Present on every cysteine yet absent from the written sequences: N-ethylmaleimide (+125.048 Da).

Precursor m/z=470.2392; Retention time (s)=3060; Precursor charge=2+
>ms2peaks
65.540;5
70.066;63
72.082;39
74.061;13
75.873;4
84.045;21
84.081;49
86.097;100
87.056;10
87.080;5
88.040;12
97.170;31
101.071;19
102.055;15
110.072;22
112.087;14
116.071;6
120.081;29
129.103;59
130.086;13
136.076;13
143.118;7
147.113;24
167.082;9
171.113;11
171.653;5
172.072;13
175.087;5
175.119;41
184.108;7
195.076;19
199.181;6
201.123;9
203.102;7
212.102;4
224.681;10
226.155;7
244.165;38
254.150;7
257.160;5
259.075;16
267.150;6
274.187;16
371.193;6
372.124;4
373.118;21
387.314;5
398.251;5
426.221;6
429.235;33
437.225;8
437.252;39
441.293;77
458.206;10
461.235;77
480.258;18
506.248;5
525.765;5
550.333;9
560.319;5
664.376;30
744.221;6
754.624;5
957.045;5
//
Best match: QM[+15.9949]NIYVR (very strong)
Backbone bonds with an ion: 5 of 6; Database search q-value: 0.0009; Residues whose order the peaks leave open: Q1-M2
Fragment matches:
ion	m/z
imm. V	72.082
imm. Q-NH3	84.045
imm. L/I	86.097
imm. N	87.056
a1	101.071
imm. R-NH3	112.087
imm. Y	136.076
y1	175.119
b2-CH4SO	212.102
y2-NH3	257.160
b2-NH3	259.075
y2	274.187
b3-NH3	373.118
y3	437.252
p-H2O²⁺	461.235
y4	550.333
y5	664.376

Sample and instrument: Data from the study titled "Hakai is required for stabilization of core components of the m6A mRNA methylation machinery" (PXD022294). Source species: Drosophila melanogaster. Experimental condition: strain: S2R+; material: cells; genotype: control knockdown (lacZ dsRNA). The digest was prepared with trypsin. Mass spectrometer Q Exactive Plus, fragmentation HCD.